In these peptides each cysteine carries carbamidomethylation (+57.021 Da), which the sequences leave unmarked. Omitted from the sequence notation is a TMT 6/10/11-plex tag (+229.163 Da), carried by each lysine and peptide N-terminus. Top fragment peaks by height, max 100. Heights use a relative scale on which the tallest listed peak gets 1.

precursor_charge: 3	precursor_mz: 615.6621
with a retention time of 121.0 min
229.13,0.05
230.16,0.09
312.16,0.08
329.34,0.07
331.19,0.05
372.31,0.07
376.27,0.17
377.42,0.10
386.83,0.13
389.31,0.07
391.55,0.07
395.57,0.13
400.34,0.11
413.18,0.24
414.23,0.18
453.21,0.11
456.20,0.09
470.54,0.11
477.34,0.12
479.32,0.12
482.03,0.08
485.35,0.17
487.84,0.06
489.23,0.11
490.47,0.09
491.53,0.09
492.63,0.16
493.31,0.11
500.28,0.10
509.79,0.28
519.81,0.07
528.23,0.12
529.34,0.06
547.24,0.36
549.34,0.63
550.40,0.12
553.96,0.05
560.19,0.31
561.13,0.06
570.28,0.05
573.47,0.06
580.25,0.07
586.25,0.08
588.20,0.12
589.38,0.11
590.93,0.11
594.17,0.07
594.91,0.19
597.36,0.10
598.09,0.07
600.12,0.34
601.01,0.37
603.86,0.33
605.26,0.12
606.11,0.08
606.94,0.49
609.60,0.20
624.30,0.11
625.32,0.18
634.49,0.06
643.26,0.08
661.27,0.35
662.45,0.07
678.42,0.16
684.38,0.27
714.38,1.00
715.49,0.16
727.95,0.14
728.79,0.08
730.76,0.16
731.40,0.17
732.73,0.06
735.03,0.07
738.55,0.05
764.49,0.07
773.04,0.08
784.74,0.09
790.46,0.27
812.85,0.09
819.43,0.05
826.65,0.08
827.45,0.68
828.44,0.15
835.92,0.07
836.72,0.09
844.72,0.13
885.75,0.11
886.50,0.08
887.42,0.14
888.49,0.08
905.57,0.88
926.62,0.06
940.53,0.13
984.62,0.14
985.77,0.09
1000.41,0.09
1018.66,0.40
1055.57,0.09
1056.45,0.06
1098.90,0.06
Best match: AALDNILDETFTHR 99%
Mods: only the fixed ones
Monoisotopic mass: 1843.9631 Da
Mass error: +0.7 ppm
Cleavages seen: 13 of 13
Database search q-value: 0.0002
From protein: COMM domain-containing protein (PAPYR_409, A0ABQ8UW85)
Location: 11-24
Organism: Paratrimastix pyriformis
Order not fixed by the main ion series: none
Ion assignments: 312.16 y2; 413.18 y3; 560.19 y4; 661.27 y5; 331.19 y5 2+; 790.46 y6; 905.57 y7; 453.21 y7 2+; 1018.66 y8; 773.04 y13 2+; 372.31 b2; 485.35 b3; 600.12 b4; 714.38 b5; 827.45 b6; 940.53 b7; 1055.57 b8; 528.23 b8 2+; 835.92 b13 2+; 634.49 b10-H2O 2+; 643.26 b10 2+ or y5-H2O; 561.13 y4 M+1; 662.45 y5 M+1; 715.49 b5 M+1; 828.44 b6 M+1; 1056.45 b8 M+1

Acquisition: The biological material was derived from Paratrimastix pyriformis. Recorded for this sample: material: cells; tmt channels: differential centrifugation subcellular fractions (LOPIT). The sample was digested using trypsin. Fragmentation: CID; instrument: Orbitrap Fusion. Low-resolution MS/MS; allow 0.5 m/z on fragment masses.